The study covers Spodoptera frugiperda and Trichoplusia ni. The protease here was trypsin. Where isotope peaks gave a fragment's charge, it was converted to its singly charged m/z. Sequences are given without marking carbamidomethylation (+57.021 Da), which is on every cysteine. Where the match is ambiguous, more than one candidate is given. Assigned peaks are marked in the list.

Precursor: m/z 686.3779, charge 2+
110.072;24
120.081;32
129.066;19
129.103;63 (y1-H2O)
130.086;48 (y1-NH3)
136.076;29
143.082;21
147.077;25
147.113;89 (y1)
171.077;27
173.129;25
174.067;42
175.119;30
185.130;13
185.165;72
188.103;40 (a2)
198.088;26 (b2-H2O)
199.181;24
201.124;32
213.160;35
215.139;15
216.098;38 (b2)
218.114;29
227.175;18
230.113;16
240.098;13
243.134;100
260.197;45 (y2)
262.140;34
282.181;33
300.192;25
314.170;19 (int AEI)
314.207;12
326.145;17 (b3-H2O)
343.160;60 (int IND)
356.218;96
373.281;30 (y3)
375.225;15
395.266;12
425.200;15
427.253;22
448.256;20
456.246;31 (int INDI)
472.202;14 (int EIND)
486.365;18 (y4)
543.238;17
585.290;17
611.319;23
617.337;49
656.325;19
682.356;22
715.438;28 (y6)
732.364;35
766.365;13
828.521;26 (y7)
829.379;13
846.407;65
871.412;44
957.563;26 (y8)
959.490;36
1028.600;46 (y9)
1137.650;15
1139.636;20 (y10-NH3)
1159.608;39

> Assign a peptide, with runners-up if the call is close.
NTQAEINDIIIK (99%)

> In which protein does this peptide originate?
SFRICE_014571 (SFRICE_014571, A0A2H1V7T9, Spodoptera frugiperda), residues 454 to 465 (other genes whose proteins hold it: 1).

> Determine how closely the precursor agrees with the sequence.
Using the theoretical m/z of 686.3775, one obtains an error of +0.5 ppm.

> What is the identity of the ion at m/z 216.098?
The peak at m/z 216.098 is b2: the first 2 residues (NT), charge 1+.

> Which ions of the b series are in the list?
b2.